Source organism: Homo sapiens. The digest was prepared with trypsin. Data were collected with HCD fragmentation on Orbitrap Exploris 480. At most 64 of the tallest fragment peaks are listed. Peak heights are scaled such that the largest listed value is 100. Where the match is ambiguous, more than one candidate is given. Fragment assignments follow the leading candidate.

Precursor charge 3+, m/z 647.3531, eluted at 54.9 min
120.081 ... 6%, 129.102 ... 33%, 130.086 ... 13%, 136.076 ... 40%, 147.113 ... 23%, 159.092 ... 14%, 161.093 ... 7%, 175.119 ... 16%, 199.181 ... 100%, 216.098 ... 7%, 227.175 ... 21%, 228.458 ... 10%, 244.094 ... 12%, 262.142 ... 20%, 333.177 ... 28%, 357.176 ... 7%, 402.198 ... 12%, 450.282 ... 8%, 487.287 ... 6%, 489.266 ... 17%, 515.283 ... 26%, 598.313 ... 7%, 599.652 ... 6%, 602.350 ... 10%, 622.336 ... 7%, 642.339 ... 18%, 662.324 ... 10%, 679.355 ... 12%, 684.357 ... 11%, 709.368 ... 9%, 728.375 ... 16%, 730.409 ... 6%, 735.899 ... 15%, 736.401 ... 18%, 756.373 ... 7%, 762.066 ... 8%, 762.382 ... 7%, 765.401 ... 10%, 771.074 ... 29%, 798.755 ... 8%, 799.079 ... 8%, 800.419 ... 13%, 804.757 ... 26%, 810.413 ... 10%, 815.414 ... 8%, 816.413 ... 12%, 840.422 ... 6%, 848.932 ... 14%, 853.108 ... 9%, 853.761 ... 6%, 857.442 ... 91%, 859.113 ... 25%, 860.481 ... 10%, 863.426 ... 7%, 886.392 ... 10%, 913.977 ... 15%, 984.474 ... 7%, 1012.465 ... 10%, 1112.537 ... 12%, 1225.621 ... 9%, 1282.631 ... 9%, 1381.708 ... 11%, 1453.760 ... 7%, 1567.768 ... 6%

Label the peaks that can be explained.
129.102 y1-H2O, 130.086 y1-NH3, 147.113 y1, 199.181 a2, 216.098 int NE-CO, 227.175 b2, 244.094 int NE, 262.142 y2, 333.177 y3, 357.176 int INE, 489.266 y5, 602.350 y6, 622.336 y11(2+), 679.355 y12(2+), 730.409 y7, 735.899 y13(2+), 736.401 y13(2+) iso1, 800.419 y14(2+), 848.932 y15-NH3(2+), 857.442 y15(2+), 913.977 y16(2+), 1453.760 y13-NH3

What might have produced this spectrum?
LINELNEREVQLGVADK
Assignment confidence: high
Next best: none close

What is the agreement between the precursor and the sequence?
The theoretical value, m/z 647.3531, yields a relative error of 0.0 ppm.

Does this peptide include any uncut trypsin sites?
The sequence shows 1: after R8.

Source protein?
RNA-binding motif protein, X-linked 2 (RBMX2, Q9Y388), residues 9 to 25.

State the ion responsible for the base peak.
For m/z 199.181, the assignment is a2: the first 2 residues (LI), charge 1+, minus CO.